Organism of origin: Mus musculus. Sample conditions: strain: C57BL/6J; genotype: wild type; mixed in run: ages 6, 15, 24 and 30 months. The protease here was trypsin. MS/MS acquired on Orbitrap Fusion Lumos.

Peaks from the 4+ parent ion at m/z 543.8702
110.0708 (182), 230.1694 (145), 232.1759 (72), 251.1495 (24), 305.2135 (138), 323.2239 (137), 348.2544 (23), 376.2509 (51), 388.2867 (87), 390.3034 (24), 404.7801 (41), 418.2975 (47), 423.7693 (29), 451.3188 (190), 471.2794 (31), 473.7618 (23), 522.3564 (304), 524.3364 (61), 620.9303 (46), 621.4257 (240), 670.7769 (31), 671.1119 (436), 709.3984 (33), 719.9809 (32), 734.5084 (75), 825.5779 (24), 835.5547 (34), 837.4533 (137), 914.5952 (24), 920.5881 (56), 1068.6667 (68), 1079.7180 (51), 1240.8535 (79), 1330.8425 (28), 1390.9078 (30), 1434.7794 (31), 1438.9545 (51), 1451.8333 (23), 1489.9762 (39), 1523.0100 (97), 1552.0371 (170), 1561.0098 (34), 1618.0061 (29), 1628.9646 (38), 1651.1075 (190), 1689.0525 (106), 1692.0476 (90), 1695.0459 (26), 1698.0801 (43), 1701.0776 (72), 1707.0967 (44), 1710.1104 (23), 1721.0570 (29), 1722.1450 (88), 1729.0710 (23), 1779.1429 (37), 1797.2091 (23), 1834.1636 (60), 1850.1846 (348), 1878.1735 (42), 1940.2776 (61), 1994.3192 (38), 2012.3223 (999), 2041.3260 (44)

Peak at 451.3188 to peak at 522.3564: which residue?
The spacing of 71.0376 matches alanine (A), whose residue mass is 71.0371.

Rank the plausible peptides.
(+304.21)-AK(+304.21)K(+304.21)PTLVAK(+304.21) [confident]

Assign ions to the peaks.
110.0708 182 none
230.1694 145 none
232.1759 72 none
251.1495 24 none
305.2135 138 cleaved tag
323.2239 137 none
348.2544 23 a1
376.2509 51 b1
388.2867 87 none
390.3034 24 none
404.7801 41 b2^2+
418.2975 47 none
423.7693 29 none
451.3188 190 y1
471.2794 31 none
473.7618 23 none
522.3564 304 y2
524.3364 61 none
620.9303 46 b3^2+
621.4257 240 y3
670.7769 31 none
671.1119 436 none
709.3984 33 none
719.9809 32 b5^2+
734.5084 75 y4
825.5779 24 none
835.5547 34 y5
837.4533 137 none
914.5952 24 y6-H2O
920.5881 56 none
1068.6667 68 none
1079.7180 51 none
1240.8535 79 b3
1330.8425 28 none
1390.9078 30 none
1434.7794 31 none
1438.9545 51 b5
1451.8333 23 none
1489.9762 39 none
1523.0100 97 none
1552.0371 170 b6
1561.0098 34 none
1618.0061 29 none
1628.9646 38 none
1651.1075 190 b7
1689.0525 106 none
1692.0476 90 none
1695.0459 26 none
1698.0801 43 none
1701.0776 72 none
1707.0967 44 none
1710.1104 23 none
1721.0570 29 none
1722.1450 88 b8
1729.0710 23 none
1779.1429 37 none
1797.2091 23 y8
1834.1636 60 none
1850.1846 348 none
1878.1735 42 none
1940.2776 61 none
1994.3192 38 none
2012.3223 999 none
2041.3260 44 none

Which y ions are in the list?
y1, y2, y3, y4, y5 and y8.

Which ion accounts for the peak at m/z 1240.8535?
m/z: 1240.8535 | Ion: b3 | Description: the first 3 residues (AKK), charge 1+

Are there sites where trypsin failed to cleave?
1 skipped, after K2.

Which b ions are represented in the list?
b1, b2, b3, b5, b6, b7 and b8.